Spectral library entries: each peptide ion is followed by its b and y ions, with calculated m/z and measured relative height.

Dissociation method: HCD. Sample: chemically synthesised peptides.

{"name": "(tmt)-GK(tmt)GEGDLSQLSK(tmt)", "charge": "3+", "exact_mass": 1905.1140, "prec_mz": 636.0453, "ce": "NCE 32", "mz_array": [322.728, 376.276, 415.760, 444.271, 452.787, 463.308, 501.785, 558.327, 576.392, 601.843, 665.872, 704.450, 722.414, 765.930, 791.482, 810.472, 887.535, 904.567, 1002.562, 1076.615, 1115.646, 1202.678, 1262.679, 1330.737], "intensity_array": [2, 12, 13, 3, 2, 38, 100, 17, 26, 20, 45, 11, 16, 5, 17, 1, 2, 25, 7, 4, 2, 3, 1, 1], "ann": ["b2++", "y1+", "b4++", "b5++", "y6++", "y2+", "b6++", "b7++", "y3+", "b8++", "b9++", "y4+", "b10++", "b11++", "y5+", "y11++", "b5+", "y6+", "b6+", "y8+", "b7+", "b8+", "y10+", "b9+"]}

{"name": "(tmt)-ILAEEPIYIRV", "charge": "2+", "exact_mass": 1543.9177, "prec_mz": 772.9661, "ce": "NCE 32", "mz_array": [274.187, 343.254, 387.271, 456.338, 527.375, 550.335, 656.418, 714.427, 760.472, 785.461, 882.513, 889.514, 995.597, 1018.557, 1089.594, 1158.661, 1202.678, 1271.745], "intensity_array": [8, 100, 5, 49, 24, 6, 34, 32, 64, 75, 4, 17, 21, 10, 22, 9, 36, 3], "ann": ["y2+", "b1+", "y3+", "b2+", "b3+", "y4+", "b4+", "b10++", "y6+", "b5+", "b6+", "y7+", "b7+", "y8+", "y9+", "b8+", "y10+", "b9+"]}

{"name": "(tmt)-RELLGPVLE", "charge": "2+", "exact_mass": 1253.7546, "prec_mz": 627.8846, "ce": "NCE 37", "mz_array": [148.060, 261.145, 371.245, 386.271, 399.755, 448.282, 457.266, 497.816, 514.287, 515.314, 554.358, 628.398, 741.482, 798.503, 895.556, 994.625, 1107.709], "intensity_array": [11, 18, 3, 5, 23, 65, 2, 47, 2, 6, 15, 100, 9, 27, 5, 25, 2], "ann": ["y1+", "y2+", "b4++", "b1+", "b5++", "b6++", "y4+", "b7++", "y5+", "b2+", "b8++", "b3+", "b4+", "b5+", "b6+", "b7+", "b8+"]}

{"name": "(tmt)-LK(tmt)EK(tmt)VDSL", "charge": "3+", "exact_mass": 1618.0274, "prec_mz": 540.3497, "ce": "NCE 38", "mz_array": [219.134, 343.254, 350.760, 415.281, 638.897, 700.958, 790.487], "intensity_array": [20, 60, 40, 80, 100, 20, 20], "ann": ["y2+", "b1+", "b2++", "b3++", "y7++", "b6++", "y5+"]}

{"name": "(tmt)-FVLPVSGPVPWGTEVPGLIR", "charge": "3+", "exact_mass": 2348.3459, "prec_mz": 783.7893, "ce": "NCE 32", "mz_array": [175.119, 476.307, 555.361, 589.391, 612.840, 654.430, 686.444, 785.512, 872.544, 884.520, 929.566, 941.541, 1026.619, 1125.687, 1127.621, 1224.674, 1420.795], "intensity_array": [7, 13, 46, 66, 70, 13, 4, 33, 25, 14, 70, 58, 4, 54, 19, 100, 3], "ann": ["y1+", "b2+", "y5+", "b3+", "y11++", "y6+", "b4+", "b5+", "b6+", "y8+", "b7+", "y9+", "b8+", "b9+", "y10+", "y11+", "y13+"]}

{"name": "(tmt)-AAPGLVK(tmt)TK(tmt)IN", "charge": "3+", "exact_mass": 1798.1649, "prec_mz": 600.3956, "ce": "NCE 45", "mz_array": [133.061, 301.207, 372.244, 469.297, 526.319, 531.358, 548.368, 580.892, 598.892, 603.403, 637.434, 639.403, 665.945, 704.450, 714.471, 738.471, 749.990, 1061.708, 1330.882], "intensity_array": [1, 100, 80, 3, 19, 4, 7, 2, 3, 11, 2, 20, 3, 15, 15, 11, 5, 2, 2], "ann": ["y1+", "b1+", "b2+", "b3+", "b4+", "y5++", "b7++", "y6++", "b8++", "y3+", "y7++", "b5+", "y8++", "y4+", "y9++", "b6+", "y10++", "y5+", "y8+"]}

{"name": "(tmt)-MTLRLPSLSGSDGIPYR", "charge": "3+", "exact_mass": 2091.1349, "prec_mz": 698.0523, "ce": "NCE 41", "mz_array": [175.119, 338.182, 361.211, 366.225, 435.235, 462.258, 514.810, 548.319, 571.352, 575.342, 605.341, 614.868, 643.379, 686.895, 720.367, 731.444, 744.408, 772.919, 807.400, 815.949, 829.461, 864.421, 866.473, 951.453, 959.519, 1064.537, 1151.569, 1248.622, 1361.706], "intensity_array": [60, 2, 14, 35, 35, 23, 8, 3, 3, 17, 100, 5, 6, 3, 3, 4, 62, 56, 3, 12, 8, 10, 5, 16, 3, 8, 6, 16, 5], "ann": ["y1+", "y2+", "b1+", "b4++", "y3+", "b2+", "b7++", "y4+", "b8++", "b3+", "y5+", "b9++", "b10++", "b11++", "y6+", "b4+", "b12++", "b13++", "y7+", "y15++", "b14++", "y8+", "y16++", "y9+", "b16++", "y10+", "y11+", "y12+", "y13+"]}

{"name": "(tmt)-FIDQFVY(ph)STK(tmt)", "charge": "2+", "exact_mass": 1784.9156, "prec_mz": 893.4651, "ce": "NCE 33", "mz_array": [376.276, 377.239, 477.323, 490.323, 564.355, 605.350, 733.408, 807.385, 880.477, 906.453, 979.545, 1053.522, 1181.581, 1222.575, 1296.607, 1309.607, 1409.692, 1410.654], "intensity_array": [32, 23, 8, 22, 14, 100, 18, 17, 18, 15, 12, 13, 6, 6, 11, 2, 4, 4], "ann": ["y1+", "b1+", "y2+", "b2+", "y3+", "b3+", "b4+", "y4+", "b5+", "y5+", "b6+", "y6+", "y7+", "b7+", "y8+", "b8+", "y9+", "b9+"]}

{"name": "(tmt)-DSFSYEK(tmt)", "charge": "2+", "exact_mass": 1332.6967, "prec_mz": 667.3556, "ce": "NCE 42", "mz_array": [345.197, 376.276, 432.229, 505.318, 579.298, 666.330, 668.382, 755.414, 829.393, 902.482, 958.436, 989.514], "intensity_array": [100, 73, 57, 31, 35, 43, 18, 20, 15, 7, 14, 13], "ann": ["b1+", "y1+", "b2+", "y2+", "b3+", "b4+", "y3+", "y4+", "b5+", "y5+", "b6+", "y6+"]}

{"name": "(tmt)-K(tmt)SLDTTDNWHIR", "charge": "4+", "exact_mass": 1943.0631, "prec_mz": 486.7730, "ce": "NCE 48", "mz_array": [175.119, 213.135, 288.203, 294.218, 337.734, 394.276, 425.262, 451.789, 502.313, 552.837, 587.428, 610.350, 611.341, 667.372, 725.384, 840.411, 902.571], "intensity_array": [79, 14, 51, 10, 35, 20, 55, 100, 8, 3, 3, 11, 9, 1, 4, 2, 3], "ann": ["y1+", "y3++", "y2+", "b1++", "b2++", "b3++", "y3+", "b4++", "b5++", "b6++", "b1+", "b7++", "y4+", "b8++", "y5+", "y6+", "b4+"]}

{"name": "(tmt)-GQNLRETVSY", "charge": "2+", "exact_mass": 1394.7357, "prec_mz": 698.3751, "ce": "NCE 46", "mz_array": [182.081, 269.113, 287.192, 399.743, 415.250, 464.264, 469.229, 514.788, 529.293, 564.322, 642.377, 754.373, 867.457, 927.521, 981.500], "intensity_array": [22, 15, 18, 12, 37, 5, 2, 4, 100, 2, 30, 4, 3, 2, 2], "ann": ["y1+", "y2+", "b1+", "b5++", "b2+", "b6++", "y4+", "b7++", "b3+", "b8++", "b4+", "y6+", "y7+", "b6+", "y8+"]}